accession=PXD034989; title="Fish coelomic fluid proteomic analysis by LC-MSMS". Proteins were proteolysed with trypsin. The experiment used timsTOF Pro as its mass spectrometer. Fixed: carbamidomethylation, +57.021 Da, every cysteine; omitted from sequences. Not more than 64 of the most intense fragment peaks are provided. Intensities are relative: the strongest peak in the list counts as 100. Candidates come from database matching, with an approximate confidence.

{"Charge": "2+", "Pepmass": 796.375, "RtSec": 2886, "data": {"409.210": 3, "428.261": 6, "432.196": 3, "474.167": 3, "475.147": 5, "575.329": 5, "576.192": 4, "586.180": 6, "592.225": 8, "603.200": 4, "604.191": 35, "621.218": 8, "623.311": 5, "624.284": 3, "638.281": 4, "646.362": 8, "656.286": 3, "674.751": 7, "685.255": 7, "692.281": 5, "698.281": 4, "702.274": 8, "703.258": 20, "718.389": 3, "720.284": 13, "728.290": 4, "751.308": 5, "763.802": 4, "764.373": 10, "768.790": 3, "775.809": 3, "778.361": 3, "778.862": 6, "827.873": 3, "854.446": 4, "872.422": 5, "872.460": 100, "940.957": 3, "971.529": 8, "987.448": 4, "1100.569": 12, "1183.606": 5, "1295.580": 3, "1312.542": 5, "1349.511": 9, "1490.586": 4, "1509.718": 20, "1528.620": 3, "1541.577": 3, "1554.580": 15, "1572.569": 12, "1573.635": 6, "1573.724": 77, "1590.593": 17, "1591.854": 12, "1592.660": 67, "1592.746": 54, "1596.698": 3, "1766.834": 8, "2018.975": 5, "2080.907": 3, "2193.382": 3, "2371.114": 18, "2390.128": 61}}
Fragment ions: y(4) = 428.261, y(5) +F = 575.329, y(6) +A = 646.362, y(8) +PE = 872.460, y(9) +V = 971.529, y(10) +E = 1100.569, b(5) = 621.218, b(6) +V = 720.284, y(8)-18 = 854.446, y(11)-64 = 1183.606, b(4)-18 = 474.167, b(4)-17 = 475.147, b(5)-18 = 603.200, b(5)-17 = 604.191, b(6)-64 = 656.286, b(6)-18 = 702.274, b(6)-17 = 703.258, precursor-64^2+ = 764.373
Top hit: QSEM(ox)EVPEAFGPVR
ID confidence: fairly confident
Other candidates: n/a
Molecular formula: C68H106N18O24S
Monoisotopic mass: 1590.7348 Da
Intensity explained: 33%
Bond coverage: 6 of 13
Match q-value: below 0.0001
Observed mass: 1590.735 Da